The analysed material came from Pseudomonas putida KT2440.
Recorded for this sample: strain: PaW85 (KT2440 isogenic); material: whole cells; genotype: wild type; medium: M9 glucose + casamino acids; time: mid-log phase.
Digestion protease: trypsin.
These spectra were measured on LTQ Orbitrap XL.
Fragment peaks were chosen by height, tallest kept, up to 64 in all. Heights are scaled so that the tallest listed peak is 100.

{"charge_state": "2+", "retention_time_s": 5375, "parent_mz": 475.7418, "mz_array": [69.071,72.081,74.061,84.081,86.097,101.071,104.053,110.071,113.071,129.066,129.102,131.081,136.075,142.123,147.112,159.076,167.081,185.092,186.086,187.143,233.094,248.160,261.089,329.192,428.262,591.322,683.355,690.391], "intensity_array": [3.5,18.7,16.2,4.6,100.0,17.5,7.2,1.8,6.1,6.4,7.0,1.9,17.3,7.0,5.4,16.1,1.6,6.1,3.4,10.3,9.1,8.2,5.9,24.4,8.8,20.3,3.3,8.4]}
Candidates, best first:
- EMVYVPGR | 99%
Error: -0.1 ppm
Matched intensity: 35%
Backbone bonds with an ion: 4 of 7
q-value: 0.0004
Protein: Phosphatidylserine decarboxylase proenzyme (psd, Q88DB9)
Taxon: Pseudomonas putida
Interpreted peaks: 329.192 -> y3+, 428.262 -> y4+, 591.322 -> y5+, 690.391 -> y6+, 261.089 -> b2+, 233.094 -> a2+, 72.081 -> Imm-V, 104.053 -> Imm-M, 136.075 -> Imm-Y